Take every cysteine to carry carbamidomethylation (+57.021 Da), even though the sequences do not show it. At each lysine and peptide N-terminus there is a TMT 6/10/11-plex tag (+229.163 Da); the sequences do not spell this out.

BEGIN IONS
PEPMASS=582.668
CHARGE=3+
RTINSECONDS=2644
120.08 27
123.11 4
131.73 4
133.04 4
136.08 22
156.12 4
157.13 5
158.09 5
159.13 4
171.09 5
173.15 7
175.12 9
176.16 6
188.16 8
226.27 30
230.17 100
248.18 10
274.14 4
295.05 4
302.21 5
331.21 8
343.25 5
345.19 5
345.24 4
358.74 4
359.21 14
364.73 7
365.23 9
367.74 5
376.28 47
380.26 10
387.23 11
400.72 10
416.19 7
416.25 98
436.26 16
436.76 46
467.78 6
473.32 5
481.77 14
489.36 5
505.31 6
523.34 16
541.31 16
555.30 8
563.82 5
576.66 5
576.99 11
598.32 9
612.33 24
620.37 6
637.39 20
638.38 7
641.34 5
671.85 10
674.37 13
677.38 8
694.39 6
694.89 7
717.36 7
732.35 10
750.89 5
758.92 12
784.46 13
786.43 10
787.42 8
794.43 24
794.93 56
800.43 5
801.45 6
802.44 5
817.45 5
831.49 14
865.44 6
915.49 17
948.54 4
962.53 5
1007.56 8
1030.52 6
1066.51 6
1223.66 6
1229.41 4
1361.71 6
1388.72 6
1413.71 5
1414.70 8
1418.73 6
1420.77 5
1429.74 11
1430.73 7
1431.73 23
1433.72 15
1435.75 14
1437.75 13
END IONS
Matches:
#1 EKDMFNFK | firm
Mods: only the fixed ones; Elemental formula: C72[13C]12H131N14[15N]3O20S; Matched intensity: 41%; Protein: E3 ubiquitin-protein ligase BRE1A (RNF20, Q5VTR2); Organism: Homo sapiens; Residues the ladder does not order: none
What each peak is:
* 376.28 = y1 +K
* 523.34 = y2 +F
* 637.39 = y3 +N
* 784.46 = y4 +F
* 915.49 = y5 +M
* 1030.52 = y6 +D
* 694.39 = y7(2+) +K
* 359.21 = b1 +E
* 358.74 = b2(2+) +K
* 831.49 = b3 +D
* 416.25 = b3(2+)
* 962.53 = b4 +M
* 481.77 = b4(2+)
* 555.30 = b5(2+) +F
* 1223.66 = b6 +N
* 612.33 = b6(2+)
* 620.37 = y3-NH3
* 331.21 = a1
* 576.66 = prec-H2O(3+)
* 576.99 = prec-NH3(3+)
* 120.08 = immonium F
* 230.17 = cleaved tag

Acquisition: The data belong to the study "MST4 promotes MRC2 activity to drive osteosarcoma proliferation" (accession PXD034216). Organism: Homo sapiens. Recorded for this sample: strain: SaOS-2; material: osteosarcoma cells; tmt mix: MST4 overexpression and empty vector control, three replicates each. The digestion used trypsin. Instrument = Orbitrap Fusion; fragmentation = HCD.